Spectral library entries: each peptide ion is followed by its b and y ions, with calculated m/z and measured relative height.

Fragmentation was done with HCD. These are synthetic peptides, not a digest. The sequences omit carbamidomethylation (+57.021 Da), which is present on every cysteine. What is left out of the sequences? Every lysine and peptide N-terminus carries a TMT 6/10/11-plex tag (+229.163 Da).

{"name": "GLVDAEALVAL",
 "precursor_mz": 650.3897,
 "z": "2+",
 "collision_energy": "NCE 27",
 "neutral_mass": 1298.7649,
 "MZ": [132.102, 203.139, 302.207, 415.292, 499.344, 614.371, 685.408, 686.408, 814.451, 885.488, 998.572, 1097.640],
 "i": [38, 152, 51, 13, 25, 38, 63, 13, 203, 1000, 532, 89],
 "ann": ["y1", "y2", "y3", "y4", "b3", "b4", "b5", "y7", "b6", "b7", "b8", "b9"]}

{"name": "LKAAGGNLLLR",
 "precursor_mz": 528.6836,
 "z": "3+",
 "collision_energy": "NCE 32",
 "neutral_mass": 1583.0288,
 "MZ": [175.119, 288.203, 343.254, 350.760, 386.278, 421.797, 450.308, 478.818, 535.840, 592.382, 621.398, 648.924, 685.436, 705.466, 742.457, 813.494, 884.531],
 "i": [450, 30, 70, 100, 100, 110, 50, 40, 630, 1000, 250, 750, 60, 270, 150, 140, 120],
 "ann": ["y1", "y2", "b1", "b2(2+)", "b3(2+)", "b4(2+)", "b5(2+)", "b6(2+)", "b7(2+)", "b8(2+)", "y10(2+)", "b9(2+)", "y6", "b10(2+)", "y7", "y8", "y9"]}

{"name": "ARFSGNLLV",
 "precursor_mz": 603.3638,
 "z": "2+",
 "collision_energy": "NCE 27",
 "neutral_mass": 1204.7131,
 "MZ": [231.170, 431.740, 488.282, 544.824, 604.377, 975.557],
 "i": [30, 20, 140, 340, 1000, 20],
 "ann": ["y2", "b6(2+)", "b7(2+)", "b8(2+)", "b3", "b7"]}

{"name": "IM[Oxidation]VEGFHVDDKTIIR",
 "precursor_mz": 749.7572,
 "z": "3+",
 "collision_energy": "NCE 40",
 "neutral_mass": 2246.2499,
 "MZ": [175.119, 288.203, 343.254, 401.287, 430.300, 487.813, 490.290, 502.335, 530.278, 545.327, 589.358, 594.861, 663.391, 718.401, 736.925, 765.435, 775.422, 829.957, 859.593, 879.491, 922.491, 974.620, 1089.646, 1188.715, 1325.774, 1472.842, 1529.864, 1658.906],
 "i": [1000, 140, 930, 110, 620, 570, 150, 140, 30, 60, 90, 120, 300, 110, 100, 260, 160, 140, 360, 130, 200, 330, 380, 320, 220, 30, 100, 60],
 "ann": ["y1", "y2", "b1", "y3", "y5(2+)", "y6(2+)", "b2", "y4", "b7(2+)", "y7(2+)", "b3", "y8(2+)", "y9(2+)", "b4", "y10(2+)", "y11(2+)", "b5", "y12(2+)", "y5", "y13(2+)", "b6", "y6", "y7", "y8", "y9", "y10", "y11", "y12"]}

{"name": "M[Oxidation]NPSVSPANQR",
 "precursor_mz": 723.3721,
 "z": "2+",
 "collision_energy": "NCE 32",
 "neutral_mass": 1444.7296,
 "MZ": [175.119, 303.178, 377.206, 417.220, 491.249, 585.310, 672.342, 675.333, 771.411, 774.402, 858.443, 861.434, 955.496, 1029.524, 1069.538, 1143.567, 1271.625],
 "i": [290, 80, 340, 40, 370, 260, 320, 50, 130, 210, 90, 280, 1000, 50, 510, 60, 70],
 "ann": ["y1", "y2", "b1", "y3", "b2", "y5", "y6", "b4", "y7", "b5", "y8", "b6", "y9", "b8", "y10", "b9", "b10"]}